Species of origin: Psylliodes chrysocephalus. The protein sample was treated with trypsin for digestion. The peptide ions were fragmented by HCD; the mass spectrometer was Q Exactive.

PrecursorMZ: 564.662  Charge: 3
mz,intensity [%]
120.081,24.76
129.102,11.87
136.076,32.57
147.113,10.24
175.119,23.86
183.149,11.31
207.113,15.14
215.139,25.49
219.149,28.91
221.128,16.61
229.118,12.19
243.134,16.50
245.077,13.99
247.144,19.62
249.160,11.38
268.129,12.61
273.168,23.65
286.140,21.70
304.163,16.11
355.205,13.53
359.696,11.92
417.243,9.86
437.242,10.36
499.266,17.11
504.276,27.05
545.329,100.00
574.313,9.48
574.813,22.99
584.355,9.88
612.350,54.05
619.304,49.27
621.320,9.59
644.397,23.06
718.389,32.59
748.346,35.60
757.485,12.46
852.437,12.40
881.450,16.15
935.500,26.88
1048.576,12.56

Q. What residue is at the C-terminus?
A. Lysine, i.e. K.

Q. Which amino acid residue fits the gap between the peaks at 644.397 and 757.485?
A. They sit 113.088 apart, and that matches leucine or isoleucine (L/I) (residue mass 113.084).

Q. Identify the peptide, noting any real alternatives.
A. {"TFLHLPPEIVPSTLK": 0.99}

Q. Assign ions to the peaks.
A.
- y5, 545.329
- b5, 612.350
- b8, 935.500
- Imm-F, 120.081
- y5 2+, 273.168
- y6, 644.397
- internal PST, 286.140
- b4, 499.266
- a2, 221.128
- b6 2+, 355.205
- internal PST-H2O, 268.129
- b9, 1048.576
- y7, 757.485
- y1-H2O, 129.102
- internal LPPE, 437.242
- y1, 147.113
- a5, 584.355
Likely interfering peptide: LEQTLDELEDSLER (3+), giving y1 175.119, b2 243.134, y2 304.163, y3 417.243, y4 504.276, y5 619.304, y6 748.346